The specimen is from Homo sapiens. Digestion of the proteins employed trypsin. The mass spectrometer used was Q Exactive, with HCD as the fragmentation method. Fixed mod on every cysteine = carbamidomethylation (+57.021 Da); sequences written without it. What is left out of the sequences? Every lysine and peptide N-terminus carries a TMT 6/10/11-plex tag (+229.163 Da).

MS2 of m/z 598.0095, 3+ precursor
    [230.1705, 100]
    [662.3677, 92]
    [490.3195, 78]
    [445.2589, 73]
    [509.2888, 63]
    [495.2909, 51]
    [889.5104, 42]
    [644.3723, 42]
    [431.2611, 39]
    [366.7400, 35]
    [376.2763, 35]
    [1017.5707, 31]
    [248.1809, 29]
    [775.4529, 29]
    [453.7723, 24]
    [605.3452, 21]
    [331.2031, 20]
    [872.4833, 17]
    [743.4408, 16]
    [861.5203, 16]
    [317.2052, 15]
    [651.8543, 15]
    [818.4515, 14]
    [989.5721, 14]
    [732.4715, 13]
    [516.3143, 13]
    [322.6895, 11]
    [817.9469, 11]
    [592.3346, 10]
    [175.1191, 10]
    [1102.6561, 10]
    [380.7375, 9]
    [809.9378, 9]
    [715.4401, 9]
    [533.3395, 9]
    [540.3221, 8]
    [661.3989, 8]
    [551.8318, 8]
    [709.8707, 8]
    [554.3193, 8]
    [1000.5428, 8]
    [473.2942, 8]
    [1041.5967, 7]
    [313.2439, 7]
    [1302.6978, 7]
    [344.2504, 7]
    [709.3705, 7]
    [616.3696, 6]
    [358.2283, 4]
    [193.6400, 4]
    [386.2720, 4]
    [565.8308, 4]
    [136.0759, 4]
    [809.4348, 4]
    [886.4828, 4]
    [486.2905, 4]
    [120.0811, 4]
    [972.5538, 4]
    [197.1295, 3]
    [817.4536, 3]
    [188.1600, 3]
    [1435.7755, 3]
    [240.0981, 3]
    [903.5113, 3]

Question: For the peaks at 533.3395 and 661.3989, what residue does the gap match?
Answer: The spacing comes out at 128.0594. That corresponds to glutamine (Q), residue mass 128.0586.

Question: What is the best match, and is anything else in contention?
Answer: {"RFQVEQIGDNK": "near certain"}

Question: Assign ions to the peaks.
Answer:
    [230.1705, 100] tag ion
    [662.3677, 92] y4
    [490.3195, 78] y2
    [445.2589, 73] b5++
    [509.2888, 63] b6++
    [495.2909, 51] ?
    [889.5104, 42] b5
    [644.3723, 42] b3-NH3
    [431.2611, 39] ?
    [366.7400, 35] ?
    [376.2763, 35] y1
    [1017.5707, 31] b6
    [248.1809, 29] ?
    [775.4529, 29] y5
    [453.7723, 24] ?
    [605.3452, 21] y3
    [331.2031, 20] b3++
    [872.4833, 17] b5-NH3
    [743.4408, 16] b4-NH3
    [861.5203, 16] a5
    [317.2052, 15] ?
    [651.8543, 15] b9++
    [818.4515, 14] ?
    [989.5721, 14] a6
    [732.4715, 13] ?
    [516.3143, 13] b2-NH3
    [322.6895, 11] b3-NH3++
    [817.9469, 11] ?
    [592.3346, 10] precursor-NH3+++
    [175.1191, 10] ?
    [1102.6561, 10] ?
    [380.7375, 9] b4++
    [809.9378, 9] ?
    [715.4401, 9] ?
    [533.3395, 9] b2
    [540.3221, 8] ?
    [661.3989, 8] b3
    [551.8318, 8] ?
    [709.8707, 8] ?
    [554.3193, 8] ?
    [1000.5428, 8] b6-NH3
    [473.2942, 8] y2-NH3
    [1041.5967, 7] ?
    [313.2439, 7] ?
    [1302.6978, 7] b9
    [344.2504, 7] ?
    [709.3705, 7] ?
    [616.3696, 6] ?
    [358.2283, 4] ?
    [193.6400, 4] b1++
    [386.2720, 4] b1
    [565.8308, 4] b7++
    [136.0759, 4] ?
    [809.4348, 4] ?
    [886.4828, 4] y6-NH3
    [486.2905, 4] ?
    [120.0811, 4] imm(F)
    [972.5538, 4] ?
    [197.1295, 3] ?
    [817.4536, 3] ?
    [188.1600, 3] ?
    [1435.7755, 3] ?
    [240.0981, 3] ?
    [903.5113, 3] y6

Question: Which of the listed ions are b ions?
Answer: b1, b2, b3, b4, b5, b6, b7 and b9.